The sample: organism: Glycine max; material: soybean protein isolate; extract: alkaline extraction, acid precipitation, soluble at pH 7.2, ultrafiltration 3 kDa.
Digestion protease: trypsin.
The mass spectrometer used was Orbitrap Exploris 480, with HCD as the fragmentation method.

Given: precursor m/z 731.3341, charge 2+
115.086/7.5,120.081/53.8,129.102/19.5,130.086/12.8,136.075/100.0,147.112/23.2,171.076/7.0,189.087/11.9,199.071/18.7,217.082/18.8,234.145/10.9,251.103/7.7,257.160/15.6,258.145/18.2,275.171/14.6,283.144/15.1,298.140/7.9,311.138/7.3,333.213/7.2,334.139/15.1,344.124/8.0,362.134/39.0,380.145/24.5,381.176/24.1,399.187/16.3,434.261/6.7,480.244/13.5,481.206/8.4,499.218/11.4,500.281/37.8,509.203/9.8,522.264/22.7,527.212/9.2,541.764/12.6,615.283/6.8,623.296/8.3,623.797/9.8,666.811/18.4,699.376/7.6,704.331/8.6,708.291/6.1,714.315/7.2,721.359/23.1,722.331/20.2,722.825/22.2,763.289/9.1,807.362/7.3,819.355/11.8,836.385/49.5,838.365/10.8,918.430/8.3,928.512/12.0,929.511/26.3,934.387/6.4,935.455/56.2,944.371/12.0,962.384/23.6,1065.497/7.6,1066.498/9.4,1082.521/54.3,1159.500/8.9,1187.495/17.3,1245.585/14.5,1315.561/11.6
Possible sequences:
  ESYFVDAQPQQK, carrying a sodium ion in place of a proton (+21.982 Da) at an undetermined site, very likely
Neutral mass: 1460.654 Da
Fragment assignments: 136.08 [immonium Y], 935.46 [y8], 1082.52 [y9], 120.08 [immonium F], 836.39 [y7], 362.13 [b3-H2O], 500.28 [y4], 380.15 [b3], 962.38 [b8], 147.11 [y1], 722.83 [prec-NH3++], 722.33 [prec-H2O++], 129.10 [y1-H2O], 217.08 [b2], 199.07 [b2-H2O], 666.81 [y11++], 258.15 [y2-NH3], 1187.50 [b10], 257.16 [y2-H2O], 283.14 [internal-YF-CO], 275.17 [y2], 1245.59 [y10], 130.09 [y1-NH3], 541.76 [y9++], 944.37 [b8-H2O], 189.09 [a2], 819.36 [y7-NH3], 1315.56 [b11], 499.22 [a4], 623.80 [y10++ isotope], 509.20 [b4-H2O], 1066.50 [y9-NH3 isotope], 527.21 [b4], 763.29 [b6], 1159.50 [a10], 623.30 [y10++], 918.43 [y8-NH3], 251.10 [internal-SY], 699.38 [y6], 1065.50 [y9-NH3], 311.14 [internal-YF], 934.39 [a8]